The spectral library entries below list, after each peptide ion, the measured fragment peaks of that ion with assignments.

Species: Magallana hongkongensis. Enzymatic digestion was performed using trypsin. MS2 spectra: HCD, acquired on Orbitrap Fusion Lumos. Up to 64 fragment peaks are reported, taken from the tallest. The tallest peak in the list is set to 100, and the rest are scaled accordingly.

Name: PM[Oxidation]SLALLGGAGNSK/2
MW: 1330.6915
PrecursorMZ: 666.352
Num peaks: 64
120.081 5
126.055 10
129.102 11 y(1)-H2O
136.076 6
141.102 6
147.113 7 y(1)
153.102 24
169.097 5
175.119 7
178.223 16
178.233 15
181.097 16 b(2)-CH4SO
195.113 8
210.025 8
217.101 6 a(2)
226.119 6
234.144 9 y(2)
245.095 79 b(2)
268.129 12 b(3)-CH4SO
314.117 12 b(3)-H2O
332.127 39 b(3)
355.069 9
359.028 28
379.222 6
405.209 19 y(4)
417.216 19 a(4)
427.200 22 b(4)-H2O
429.089 7
445.211 21 b(4)
452.251 11 b(5)-CH4SO
476.246 8 y(5)
488.255 8 a(5)
498.239 7 b(5)-H2O
503.297 6
516.248 22 b(5)
533.267 23 y(6)
537.339 6
563.329 7
565.334 10 b(6)-CH4SO
572.281 5 y(7)-H2O
573.261 9 y(7)-NH3
590.289 100 y(7)
601.338 10 a(6)
611.319 6 b(6)-H2O
618.322 6
625.851 8
629.332 19 b(6)
634.353 21 p-CH4SO^2+
634.854 24 p-CH4SO^2+ M+1
657.347 13 p-H2O^2+
660.384 8
686.346 7 y(8)-NH3
703.373 73 y(8)
714.423 8 a(7)
742.416 9 b(7)
757.434 10
816.456 57 y(9)
869.480 8 y(10)-H2O
887.493 76 y(10)
1000.578 25 y(11)
1070.585 8 y(12)-NH3
1087.608 87 y(12)
1170.649 8 y(13)-CH4SO
1234.642 11 y(13)
How sure: near certain, 99%

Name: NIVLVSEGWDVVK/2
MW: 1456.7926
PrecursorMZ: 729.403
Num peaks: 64
129.102 4 y(1)-H2O
130.086 2 y(1)-NH3
136.075 2
141.102 3
147.113 6 y(1)
155.118 6
178.228 5
183.112 8
185.164 10 int IV-CO
197.128 3
200.139 100 a(2)
210.025 11
212.020 2
213.159 14 int IV
214.155 2
228.134 83 b(2)
242.149 3
246.181 6 y(2)
282.181 2
299.207 5 a(3)
309.192 4 b(3)-H2O
310.139 2
310.176 3 b(3)-NH3
312.228 2 int VLV
327.202 74 b(3)
345.249 6 y(3)
355.706 6
359.135 4 int GWD
381.249 3
412.291 2 a(4)
423.260 3 b(4)-NH3
426.271 3
440.286 23 b(4)
458.203 4 int GWDV
460.276 10 y(4)
488.179 2 int EGWD
539.354 4 b(5)
557.198 3
557.271 2
559.250 2
575.209 6
587.249 2
646.283 3
646.355 5 y(5)
656.267 6
674.277 8
703.376 23 y(6)
710.405 9
743.890 2
745.353 3
755.336 4
773.345 7
787.360 4
814.409 2 y(7)-H2O
832.418 13 y(7)
858.430 2
868.421 3
886.428 8
901.437 3 y(8)-H2O
919.450 74 y(8)
985.498 3
1018.518 62 y(9)
1131.601 63 y(10)
1230.670 51 y(11)
How sure: near certain, 99%